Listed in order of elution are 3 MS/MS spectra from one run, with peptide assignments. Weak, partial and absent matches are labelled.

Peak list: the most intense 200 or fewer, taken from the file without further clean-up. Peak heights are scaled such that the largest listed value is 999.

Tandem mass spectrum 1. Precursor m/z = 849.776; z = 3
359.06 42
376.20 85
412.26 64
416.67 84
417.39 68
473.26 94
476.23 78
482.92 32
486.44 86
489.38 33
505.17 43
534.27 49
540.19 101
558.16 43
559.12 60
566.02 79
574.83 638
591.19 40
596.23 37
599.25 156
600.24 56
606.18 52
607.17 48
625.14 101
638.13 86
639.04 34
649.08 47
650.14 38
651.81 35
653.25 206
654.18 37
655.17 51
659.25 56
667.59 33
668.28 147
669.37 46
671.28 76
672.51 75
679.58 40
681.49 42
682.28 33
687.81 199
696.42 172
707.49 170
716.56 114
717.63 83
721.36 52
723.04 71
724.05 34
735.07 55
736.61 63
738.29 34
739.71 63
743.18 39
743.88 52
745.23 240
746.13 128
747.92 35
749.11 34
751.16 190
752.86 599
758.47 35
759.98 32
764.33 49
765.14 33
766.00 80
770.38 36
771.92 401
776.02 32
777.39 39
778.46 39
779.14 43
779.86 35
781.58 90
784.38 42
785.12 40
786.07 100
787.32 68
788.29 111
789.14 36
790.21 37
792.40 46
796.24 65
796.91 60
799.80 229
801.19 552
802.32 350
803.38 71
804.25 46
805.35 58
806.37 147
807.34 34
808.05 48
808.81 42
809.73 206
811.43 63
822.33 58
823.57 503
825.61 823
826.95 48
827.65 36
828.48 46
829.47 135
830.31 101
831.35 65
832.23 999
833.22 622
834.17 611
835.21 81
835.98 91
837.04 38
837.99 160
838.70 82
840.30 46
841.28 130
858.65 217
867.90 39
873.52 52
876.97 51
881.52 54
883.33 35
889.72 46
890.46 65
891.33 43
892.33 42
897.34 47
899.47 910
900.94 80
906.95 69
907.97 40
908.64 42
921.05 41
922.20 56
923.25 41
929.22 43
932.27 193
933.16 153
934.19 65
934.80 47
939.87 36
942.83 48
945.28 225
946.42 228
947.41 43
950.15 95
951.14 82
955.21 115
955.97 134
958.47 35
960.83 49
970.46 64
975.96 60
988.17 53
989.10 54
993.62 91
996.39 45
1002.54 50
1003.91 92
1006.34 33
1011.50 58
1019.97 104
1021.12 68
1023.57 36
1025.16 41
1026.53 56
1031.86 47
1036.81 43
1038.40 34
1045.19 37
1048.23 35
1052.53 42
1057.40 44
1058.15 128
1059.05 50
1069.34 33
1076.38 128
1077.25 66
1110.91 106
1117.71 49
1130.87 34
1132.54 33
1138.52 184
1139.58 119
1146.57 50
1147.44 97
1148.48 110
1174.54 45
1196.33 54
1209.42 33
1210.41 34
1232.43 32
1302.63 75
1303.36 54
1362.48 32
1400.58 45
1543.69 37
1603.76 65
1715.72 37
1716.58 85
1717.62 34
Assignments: 376.20 y1 +K(+229.16), 832.23 y5, 473.26 y6 2+ +L, 751.16 y12 2+, 799.80 y13 2+ +P, 486.44 b2 +(+229.16)-QQ, 599.25 b3 +L, 745.23 b12 2+, 858.65 b14 2+ +IL, 696.42 b12-H3PO4 2+, 752.86 b13-H3PO4 2+, 809.73 b14-H3PO4 2+, 668.28 b4-H3PO4 or b11-H3PO4 2+, 600.24 b3 13C, 833.22 y5 13C
Putative IDs:
1. (+229.16)-QQLS(+79.97)PSPGQEAGILPETEK(+229.16) 0.95
Species: Mus musculus

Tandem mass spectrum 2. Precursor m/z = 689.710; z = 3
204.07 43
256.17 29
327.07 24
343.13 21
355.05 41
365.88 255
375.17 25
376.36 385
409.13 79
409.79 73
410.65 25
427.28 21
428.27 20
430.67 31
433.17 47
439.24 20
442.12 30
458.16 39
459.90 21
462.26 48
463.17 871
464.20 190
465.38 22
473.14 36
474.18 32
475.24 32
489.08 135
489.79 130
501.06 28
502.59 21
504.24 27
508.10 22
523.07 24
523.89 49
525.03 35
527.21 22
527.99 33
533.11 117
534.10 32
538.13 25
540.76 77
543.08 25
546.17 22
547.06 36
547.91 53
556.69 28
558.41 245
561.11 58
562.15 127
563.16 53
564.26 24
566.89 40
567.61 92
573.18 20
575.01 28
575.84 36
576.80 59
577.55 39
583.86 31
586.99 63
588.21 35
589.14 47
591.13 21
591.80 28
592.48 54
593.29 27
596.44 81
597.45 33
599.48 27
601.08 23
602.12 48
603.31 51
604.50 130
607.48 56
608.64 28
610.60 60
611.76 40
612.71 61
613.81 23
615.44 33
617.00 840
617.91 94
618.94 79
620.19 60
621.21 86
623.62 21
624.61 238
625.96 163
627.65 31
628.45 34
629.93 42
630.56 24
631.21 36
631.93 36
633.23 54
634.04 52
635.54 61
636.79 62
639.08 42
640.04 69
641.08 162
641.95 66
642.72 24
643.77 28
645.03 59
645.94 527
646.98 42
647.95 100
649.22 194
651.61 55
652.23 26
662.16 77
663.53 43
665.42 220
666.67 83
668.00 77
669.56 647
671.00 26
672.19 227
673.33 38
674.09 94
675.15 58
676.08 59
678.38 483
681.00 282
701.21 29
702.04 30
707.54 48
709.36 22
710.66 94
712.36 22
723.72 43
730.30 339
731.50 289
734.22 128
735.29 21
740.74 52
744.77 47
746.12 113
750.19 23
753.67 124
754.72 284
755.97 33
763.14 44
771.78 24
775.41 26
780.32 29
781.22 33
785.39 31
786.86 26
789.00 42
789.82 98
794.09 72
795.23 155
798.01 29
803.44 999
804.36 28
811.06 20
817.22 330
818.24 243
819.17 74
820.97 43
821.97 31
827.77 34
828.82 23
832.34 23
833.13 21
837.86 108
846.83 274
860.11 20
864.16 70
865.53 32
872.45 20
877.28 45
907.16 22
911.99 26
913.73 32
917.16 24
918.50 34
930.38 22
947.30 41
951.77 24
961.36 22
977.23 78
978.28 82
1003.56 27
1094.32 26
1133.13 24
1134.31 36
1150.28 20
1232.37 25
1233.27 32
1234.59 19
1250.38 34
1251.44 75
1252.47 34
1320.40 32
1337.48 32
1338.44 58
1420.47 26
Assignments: 376.36 y1 +K(+229.16), 463.17 y2 +S, 562.15 y3 +V, 633.23 y4 +A, 730.30 y5 +P, 365.88 y5 2+, 817.22 y6 +S, 1003.56 y8 +SV, 489.08 b7 2+, 533.11 b8 2+ +S, 625.96 b10 2+ +SV, 1337.48 b11 +S, 669.56 b11 2+, 846.83 b15 2+, 617.00 b10-H2O 2+, 753.67 b13 2+ or b14-H3PO4 2+, 464.20 y2 13C, 563.16 y3 13C
Putative IDs:
1. (+229.16)-AAS(+79.97)DPLLSSVSPAVSK(+229.16) 0.90
2. (+229.16)-AASDPLLS(+79.97)SVSPAVSK(+229.16) 0.05
Species: Mus musculus

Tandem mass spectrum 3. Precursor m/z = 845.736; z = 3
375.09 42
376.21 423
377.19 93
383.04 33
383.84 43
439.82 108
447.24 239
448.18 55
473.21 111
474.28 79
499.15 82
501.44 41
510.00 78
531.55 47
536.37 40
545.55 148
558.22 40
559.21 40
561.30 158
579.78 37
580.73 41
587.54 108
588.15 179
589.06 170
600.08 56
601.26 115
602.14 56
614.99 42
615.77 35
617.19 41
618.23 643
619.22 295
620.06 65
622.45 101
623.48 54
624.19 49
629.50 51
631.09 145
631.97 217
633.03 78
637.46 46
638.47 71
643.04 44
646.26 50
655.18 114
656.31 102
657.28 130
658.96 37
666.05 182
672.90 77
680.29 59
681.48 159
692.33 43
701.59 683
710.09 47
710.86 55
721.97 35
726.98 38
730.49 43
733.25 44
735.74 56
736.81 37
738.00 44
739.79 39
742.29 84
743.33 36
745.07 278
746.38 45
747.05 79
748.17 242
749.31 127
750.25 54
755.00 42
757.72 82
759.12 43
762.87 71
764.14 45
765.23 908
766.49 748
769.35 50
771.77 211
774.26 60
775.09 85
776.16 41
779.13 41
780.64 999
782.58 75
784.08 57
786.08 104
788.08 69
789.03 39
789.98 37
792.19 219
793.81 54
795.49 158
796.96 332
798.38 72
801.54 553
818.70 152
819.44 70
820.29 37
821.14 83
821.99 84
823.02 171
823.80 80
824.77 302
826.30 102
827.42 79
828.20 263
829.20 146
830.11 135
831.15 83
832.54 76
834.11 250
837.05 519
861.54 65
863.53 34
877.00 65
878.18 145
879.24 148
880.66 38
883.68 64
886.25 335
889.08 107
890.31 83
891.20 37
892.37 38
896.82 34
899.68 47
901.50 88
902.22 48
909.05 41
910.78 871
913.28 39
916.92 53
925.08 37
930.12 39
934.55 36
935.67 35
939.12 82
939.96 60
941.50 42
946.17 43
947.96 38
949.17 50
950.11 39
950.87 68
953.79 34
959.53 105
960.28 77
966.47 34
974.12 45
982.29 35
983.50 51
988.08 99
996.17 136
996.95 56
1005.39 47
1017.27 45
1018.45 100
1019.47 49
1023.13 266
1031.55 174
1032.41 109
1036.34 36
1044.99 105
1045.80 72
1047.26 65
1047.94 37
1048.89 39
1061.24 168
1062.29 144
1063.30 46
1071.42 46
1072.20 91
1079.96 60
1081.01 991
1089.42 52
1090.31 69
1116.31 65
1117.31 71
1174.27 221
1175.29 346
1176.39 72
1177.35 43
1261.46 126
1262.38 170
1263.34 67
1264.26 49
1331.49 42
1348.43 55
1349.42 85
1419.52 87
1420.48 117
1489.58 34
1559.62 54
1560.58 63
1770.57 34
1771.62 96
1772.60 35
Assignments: 376.21 y1 +K(+229.16), 447.24 y2 +A, 561.30 y3 +N, 618.23 y4 +G, 765.23 y5 +M(+15.99), 878.18 y6 +I, 439.82 y6 2+, 1116.31 y8 +S(+79.97)A, 681.48 y11 2+ +SSA, 795.49 y13 2+ +DL, 1072.20 y18 2+, 655.18 b3 +(+229.16)-YFD, 742.29 b4 +S, 1061.24 b7 +FGD, 1174.27 b8 +L, 1261.46 b9 +S, 631.09 b9 2+, 1348.43 b10 +S, 1419.52 b11 +A, 1770.57 b14 +S(+79.97)AI, 886.25 b14 2+, 959.53 b15 2+ +M(+15.99), 988.08 b16 2+ +G, 1044.99 b17 2+ +N, 601.26 y4-NH3, 748.17 y5-NH3, 1018.45 y8-H3PO4, 1089.42 y9-H3PO4, 1023.13 y18-H3PO4 2+, 701.59 b11-H2O 2+, 745.07 b12-H3PO4 2+, 1559.62 b13-H3PO4, 780.64 b13-H3PO4 2+, 837.05 b14-H3PO4 2+, 910.78 b15-H3PO4 2+, 939.12 b16-H3PO4 2+, 996.17 b17-H3PO4 2+, 1031.55 b18-H3PO4 2+, 377.19 y1 13C, 448.18 y2 13C, 602.14 y4-NH3 13C, 619.22 y4 13C, 743.33 b4 13C, 749.31 y5-NH3 13C, 1019.47 y8-H3PO4 13C, 1062.29 b7 13C, 1560.58 b13-H3PO4 13C
Putative IDs:
1. (+229.16)-YFDSFGDLSSAS(+79.97)AIM(+15.99)GNAK(+229.16) 0.55
2. (+229.16)-YFDSFGDLSS(+79.97)ASAIM(+15.99)GNAK(+229.16) 0.40

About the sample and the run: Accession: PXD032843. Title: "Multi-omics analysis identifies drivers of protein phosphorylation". The sample is from Mus musculus. Sample details: strain: Collaborative Cross strains (mixed in multiplex); material: liver; treatment: fasted 6 hours; extract: Fe-NTA phosphopeptide enrichment; multiplexed samples: male and female mice of 58 Collaborative Cross strains plus pooled reference. Protein digestion was performed with trypsin. Fragmentation by CID. Fragment m/z values are accurate only to about 0.5.